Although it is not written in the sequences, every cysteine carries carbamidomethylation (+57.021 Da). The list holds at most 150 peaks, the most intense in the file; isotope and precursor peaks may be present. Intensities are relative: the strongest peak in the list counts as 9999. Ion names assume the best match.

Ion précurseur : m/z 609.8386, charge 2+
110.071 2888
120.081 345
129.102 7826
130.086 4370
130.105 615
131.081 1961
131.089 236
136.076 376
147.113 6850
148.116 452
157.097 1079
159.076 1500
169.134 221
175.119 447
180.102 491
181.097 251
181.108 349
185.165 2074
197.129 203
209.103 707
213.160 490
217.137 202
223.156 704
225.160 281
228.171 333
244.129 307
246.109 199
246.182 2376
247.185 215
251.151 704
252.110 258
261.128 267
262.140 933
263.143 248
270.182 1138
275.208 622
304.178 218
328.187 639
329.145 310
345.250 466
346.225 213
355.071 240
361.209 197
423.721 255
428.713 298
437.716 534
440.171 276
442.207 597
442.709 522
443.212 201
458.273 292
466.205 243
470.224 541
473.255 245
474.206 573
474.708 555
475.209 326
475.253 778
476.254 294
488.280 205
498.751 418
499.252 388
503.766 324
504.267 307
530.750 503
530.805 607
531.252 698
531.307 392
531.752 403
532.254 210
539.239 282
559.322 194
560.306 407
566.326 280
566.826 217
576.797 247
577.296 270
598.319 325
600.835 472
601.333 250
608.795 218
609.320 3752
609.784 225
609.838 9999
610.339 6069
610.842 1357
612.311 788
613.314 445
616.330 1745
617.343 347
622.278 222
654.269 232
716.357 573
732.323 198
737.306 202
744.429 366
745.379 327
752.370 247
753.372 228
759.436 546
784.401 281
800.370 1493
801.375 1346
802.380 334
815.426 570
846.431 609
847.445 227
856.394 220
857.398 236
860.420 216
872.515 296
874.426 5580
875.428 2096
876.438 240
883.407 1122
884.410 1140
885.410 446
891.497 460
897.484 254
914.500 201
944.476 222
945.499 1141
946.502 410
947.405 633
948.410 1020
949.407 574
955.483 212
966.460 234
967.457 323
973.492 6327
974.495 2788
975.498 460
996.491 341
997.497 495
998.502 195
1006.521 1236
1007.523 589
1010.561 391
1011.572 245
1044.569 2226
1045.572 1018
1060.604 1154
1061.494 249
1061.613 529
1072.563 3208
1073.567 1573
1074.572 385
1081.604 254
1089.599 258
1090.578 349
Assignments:
129.102	y1-H2O
130.086	y1-NH3
130.105	y1-H2O iso1
131.081	a2
131.089	y1-NH3 iso1
147.113	y1
148.116	y1 iso1
159.076	b2
228.171	y2-H2O
246.109	b3
246.182	y2
247.185	y2 iso1
328.187	int EVV
329.145	b4-H2O
345.250	y3
428.713	b8-H2O(2+)
437.716	b8(2+)
458.273	int STLR
530.805	y9(2+)
531.307	y9(2+) iso1
566.326	y10(2+)
566.826	y10(2+) iso1
600.835	parent-H2O(2+)
601.333	parent-H2O(2+) iso1
609.838	parent(2+)
610.339	parent(2+) iso1
610.842	parent(2+) iso2
745.379	b7
759.436	y6
846.431	a8
857.398	b8-NH3
872.515	y7
874.426	b8
875.428	b8 iso1
876.438	b8 iso2
945.499	a9
946.502	a9 iso1
955.483	b9-H2O
973.492	b9
974.495	b9 iso1
975.498	b9 iso2
1044.569	a10
1045.572	a10 iso1
1060.604	y9
1061.613	y9 iso1
1072.563	b10
1073.567	b10 iso1
1074.572	b10 iso2
Leading candidate: SASTLREEVVK (confidence 99%)
Modifications: none
Calculated monoisotopic mass: 1217.6616 Da
Intensity explained: 60%
Bonds covered: 9 of 10
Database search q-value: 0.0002
Protein's organism: Dehalobacter restrictus
Neutral mass: 1217.663 Da
Termini: one end was not made by the enzyme

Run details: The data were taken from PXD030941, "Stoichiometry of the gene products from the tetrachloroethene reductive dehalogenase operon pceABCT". Sample species: Dehalobacter restrictus. Cleavage enzyme: trypsin. Instrument: Orbitrap Exploris 480, HCD.